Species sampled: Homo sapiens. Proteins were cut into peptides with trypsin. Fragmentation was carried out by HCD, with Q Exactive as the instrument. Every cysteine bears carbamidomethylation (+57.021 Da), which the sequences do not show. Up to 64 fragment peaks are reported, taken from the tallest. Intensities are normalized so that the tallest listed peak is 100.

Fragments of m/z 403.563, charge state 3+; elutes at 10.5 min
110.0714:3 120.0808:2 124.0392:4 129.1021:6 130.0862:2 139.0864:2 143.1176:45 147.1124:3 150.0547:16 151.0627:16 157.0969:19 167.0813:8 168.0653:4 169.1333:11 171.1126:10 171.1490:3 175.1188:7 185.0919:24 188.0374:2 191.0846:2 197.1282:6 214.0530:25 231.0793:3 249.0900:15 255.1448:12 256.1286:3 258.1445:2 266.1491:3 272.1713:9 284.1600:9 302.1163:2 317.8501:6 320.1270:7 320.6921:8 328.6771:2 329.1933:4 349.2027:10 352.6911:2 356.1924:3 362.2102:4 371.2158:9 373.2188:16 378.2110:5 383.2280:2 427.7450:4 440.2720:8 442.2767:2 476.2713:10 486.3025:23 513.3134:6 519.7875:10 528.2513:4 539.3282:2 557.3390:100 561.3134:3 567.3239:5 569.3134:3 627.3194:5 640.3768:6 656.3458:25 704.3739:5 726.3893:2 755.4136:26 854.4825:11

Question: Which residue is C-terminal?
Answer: Lysine [K].

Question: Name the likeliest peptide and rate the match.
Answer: GISPVVSEHRK (0.99)

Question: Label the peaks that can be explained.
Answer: 147.11 is y1 | 440.27 is y3 | 569.31 is y4 | 656.35 is y5 | 328.68 is y5++ | 755.41 is y6 | 378.21 is y6++ | 854.48 is y7 | 427.75 is y7++ | 476.27 is y8++ | 317.85 is y8+++ | 519.79 is y9++ | 171.11 is b2 | 258.14 is b3 | 129.10 is y1-H2O | 130.09 is y1-NH3 | 567.32 is y10-H2O++ | 143.12 is a2 | 266.15 is internal SPV-H2O | 284.16 is internal SPV | 383.23 is internal SPVV | 110.07 is imm H
Probably co-isolated: TM[Oxidation]AITPR, charge 2, m/z 403.22; its peaks: 175.12 is y1 | 249.09 is b2 | 272.17 is y2 | 320.13 is b3 | 373.22 is y3 | 486.30 is y4 | 557.34 is y5 | 704.37 is y6